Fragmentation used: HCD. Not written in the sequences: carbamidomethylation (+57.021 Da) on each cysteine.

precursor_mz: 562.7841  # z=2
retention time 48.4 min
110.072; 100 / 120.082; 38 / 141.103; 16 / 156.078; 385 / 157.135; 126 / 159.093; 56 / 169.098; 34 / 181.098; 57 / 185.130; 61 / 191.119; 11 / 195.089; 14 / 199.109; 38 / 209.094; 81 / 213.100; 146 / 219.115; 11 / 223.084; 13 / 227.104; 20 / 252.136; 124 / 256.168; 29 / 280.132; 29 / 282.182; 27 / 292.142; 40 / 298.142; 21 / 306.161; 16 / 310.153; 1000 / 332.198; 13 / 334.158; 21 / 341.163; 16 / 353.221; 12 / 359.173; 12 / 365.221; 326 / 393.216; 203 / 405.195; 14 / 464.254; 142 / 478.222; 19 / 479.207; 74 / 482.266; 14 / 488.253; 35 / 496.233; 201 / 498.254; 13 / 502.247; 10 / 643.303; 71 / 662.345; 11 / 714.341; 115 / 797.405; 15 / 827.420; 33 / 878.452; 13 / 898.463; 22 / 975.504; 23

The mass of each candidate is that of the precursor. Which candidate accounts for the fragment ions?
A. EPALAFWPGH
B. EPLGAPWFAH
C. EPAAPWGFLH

A, sequence EPALAFWPGH.

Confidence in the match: 0.99
Peak identities:
110.072	immonium H
120.082	immonium F
141.103	int. PA-CO
156.078	y1
157.135	int. AL-CO
159.093	immonium W
169.098	int. PA
185.130	int. AL
191.119	int. AF-CO
195.089	y2-H2O
199.109	a2
209.094	b2-H2O
213.100	y2
219.115	int. AF
227.104	b2
256.168	int. ALA
280.132	b3-H2O
282.182	int. PAL
292.142	y3-H2O
298.142	b3
306.161	int. FW-CO
310.153	y3
332.198	int. LAF
334.158	int. FW
341.163	int. WPG
353.221	int. PALA
393.216	b4-H2O
405.195	int. AFW
464.254	b5-H2O
478.222	y4-H2O
482.266	b5
496.233	y4
502.247	int. AFWP
643.303	y5
714.341	y6
797.405	b7-H2O
827.420	y7
898.463	y8